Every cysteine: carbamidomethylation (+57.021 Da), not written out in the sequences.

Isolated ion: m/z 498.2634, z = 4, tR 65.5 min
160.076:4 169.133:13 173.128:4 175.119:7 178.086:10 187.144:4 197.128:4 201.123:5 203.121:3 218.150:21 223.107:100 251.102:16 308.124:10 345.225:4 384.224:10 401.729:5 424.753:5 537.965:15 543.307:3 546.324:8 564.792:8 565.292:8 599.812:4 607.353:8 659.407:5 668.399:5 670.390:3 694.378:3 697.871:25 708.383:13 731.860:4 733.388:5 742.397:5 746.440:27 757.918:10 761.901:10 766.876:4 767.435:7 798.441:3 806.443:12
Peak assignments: 223.107 [a2]; 218.150 [y2]; 251.102 [b2]; 537.965 [y15^3+]; 169.133 [int. PV-28]; 708.383 [y13^2+]; 806.443 [y15^2+]; 308.124 [b3]; 757.918 [y14^2+]; 607.353 [y11^2+]; 201.123 [y2-17]; 197.128 [int. PV]
Best hit: SYGAPVSDGRVVLRAEDAK
Conf.: highly likely
Theoretical neutral mass: 1989.0280 Da
Error: -1.7 ppm
Share of listed intensity explained: 54%
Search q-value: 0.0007

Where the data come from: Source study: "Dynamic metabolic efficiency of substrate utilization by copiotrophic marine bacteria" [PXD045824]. The study covers Alteromonas macleodii and Ruegeria pomeroyi DSS-3. The sample: strain: DSS-3; material: cells; medium: acetate. Enzyme: trypsin. Instrument of acquisition: Orbitrap Fusion.